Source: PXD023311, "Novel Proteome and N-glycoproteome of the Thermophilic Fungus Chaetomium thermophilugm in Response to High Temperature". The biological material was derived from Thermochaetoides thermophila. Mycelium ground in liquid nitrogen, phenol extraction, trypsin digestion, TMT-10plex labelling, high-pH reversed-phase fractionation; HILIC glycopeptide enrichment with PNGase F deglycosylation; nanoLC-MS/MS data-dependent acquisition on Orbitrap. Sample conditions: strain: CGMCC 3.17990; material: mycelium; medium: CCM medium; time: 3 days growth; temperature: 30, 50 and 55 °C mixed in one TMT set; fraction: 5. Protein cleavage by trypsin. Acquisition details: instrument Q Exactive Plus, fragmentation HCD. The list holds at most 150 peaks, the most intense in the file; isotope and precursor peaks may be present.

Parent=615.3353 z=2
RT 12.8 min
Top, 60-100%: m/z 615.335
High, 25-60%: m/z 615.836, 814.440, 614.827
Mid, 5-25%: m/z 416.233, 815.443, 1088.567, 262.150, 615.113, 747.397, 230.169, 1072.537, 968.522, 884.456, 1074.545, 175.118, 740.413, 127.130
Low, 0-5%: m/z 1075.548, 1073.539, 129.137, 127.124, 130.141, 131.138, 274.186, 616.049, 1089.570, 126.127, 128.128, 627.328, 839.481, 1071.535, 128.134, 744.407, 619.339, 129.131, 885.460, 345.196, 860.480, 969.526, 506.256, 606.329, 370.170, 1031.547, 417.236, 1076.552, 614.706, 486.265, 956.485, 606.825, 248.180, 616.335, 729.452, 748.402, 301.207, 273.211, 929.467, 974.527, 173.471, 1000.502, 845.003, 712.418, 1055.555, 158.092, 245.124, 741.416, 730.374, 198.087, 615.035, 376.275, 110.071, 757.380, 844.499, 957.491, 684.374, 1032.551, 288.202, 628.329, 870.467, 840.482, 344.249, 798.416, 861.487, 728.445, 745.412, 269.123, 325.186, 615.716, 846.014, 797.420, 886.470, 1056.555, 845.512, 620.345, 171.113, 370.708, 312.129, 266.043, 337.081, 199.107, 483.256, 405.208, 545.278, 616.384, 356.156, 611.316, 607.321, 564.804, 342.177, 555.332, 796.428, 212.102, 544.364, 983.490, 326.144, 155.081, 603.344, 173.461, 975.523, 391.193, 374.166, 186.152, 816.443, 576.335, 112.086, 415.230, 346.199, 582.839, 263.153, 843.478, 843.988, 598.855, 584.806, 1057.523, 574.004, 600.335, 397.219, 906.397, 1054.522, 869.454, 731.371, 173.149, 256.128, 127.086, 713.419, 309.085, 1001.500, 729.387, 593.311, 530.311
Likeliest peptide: [TMT6plex]-ADPNLVESR
Estimated confidence: almost certain
Calculated monoisotopic mass: 1228.6615 Da
Mass error: -4.4 ppm
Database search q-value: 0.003
Taxon: Chaetomium thermophilum
Observed mass: 1228.656 Da
Residues whose order the peaks leave open: P3-N4
What each peak is: 112.09 imm R-NH3 | 126.13 reporter | 127.12 reporter | 127.13 reporter | 128.13 reporter | 128.13 reporter | 129.13 reporter | 129.14 reporter | 130.14 reporter | 131.14 reporter | 158.09 y1-NH3 | 175.12 y1 | 212.10 int(PN) | 230.17 whole tag | 245.12 y2-NH3 | 262.15 y2 | 263.15 y2 isotope | 273.21 a1 | 301.21 b1 | 325.19 int(PNL) | 374.17 y3-NH3 | 391.19 y3 | 416.23 b2 | 417.24 b2 isotope | 603.34 y5 | 606.33 precursor-H2O 2+ | 606.83 precursor-H2O 2+ isotope | 607.32 precursor-H2O 2+ 2nd isotope | 615.34 precursor 2+ | 615.84 precursor 2+ isotope | 616.34 precursor 2+ 2nd isotope | 627.33 b4 | 628.33 b4 isotope | 712.42 a5 | 713.42 a5 isotope | 740.41 b5 | 741.42 b5 isotope | 796.43 y7-H2O | 797.42 y7-NH3 | 814.44 y7 | 815.44 y7 isotope | 816.44 y7 2nd isotope | 839.48 b6 | 840.48 b6 isotope | 929.47 y8 | 968.52 b7 | 969.53 b7 isotope | 1055.56 b8 | 1056.56 b8 isotope